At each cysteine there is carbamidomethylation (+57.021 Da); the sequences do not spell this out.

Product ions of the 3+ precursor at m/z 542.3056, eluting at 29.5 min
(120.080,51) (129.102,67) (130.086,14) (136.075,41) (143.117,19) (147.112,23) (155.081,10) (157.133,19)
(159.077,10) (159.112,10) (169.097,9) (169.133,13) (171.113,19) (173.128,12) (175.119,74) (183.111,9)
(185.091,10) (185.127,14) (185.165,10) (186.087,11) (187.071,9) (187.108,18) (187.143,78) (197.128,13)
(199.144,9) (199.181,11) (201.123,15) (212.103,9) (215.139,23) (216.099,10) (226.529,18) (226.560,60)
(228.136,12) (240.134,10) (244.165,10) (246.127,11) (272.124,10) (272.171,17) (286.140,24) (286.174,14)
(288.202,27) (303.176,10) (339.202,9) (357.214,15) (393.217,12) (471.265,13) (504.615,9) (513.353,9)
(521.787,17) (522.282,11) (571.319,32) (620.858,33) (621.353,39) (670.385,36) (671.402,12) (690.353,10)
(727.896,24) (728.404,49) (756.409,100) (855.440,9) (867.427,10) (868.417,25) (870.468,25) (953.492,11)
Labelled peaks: a2 at 143.117, b2 at 171.113, y1 at 175.119, internal GDV at 272.124, b3 at 286.140, y2 at 288.202, internal VKE-H2O at 339.202, internal VKE at 357.214, y6++ at 393.217, y8++ at 521.787, y9++ at 571.319, y10++ at 620.858, y10++ M+1 at 621.353, y11++ at 670.385, y12++ at 727.896, y13++ at 756.409
Sequence: IGDVVVKEDRPEIR
Confidence: almost certain
Monoisotopic mass: 1623.8944 Da
Bonds covered: 9 of 13
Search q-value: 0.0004
Neutral mass: 1623.895 Da
Residues the ladder does not order: K7-E8, D9-E12

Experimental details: Conditions of this sample: material: tomb wall material. Peptides were generated by digestion with trypsin. Instrument for these spectra: Orbitrap Exploris 480.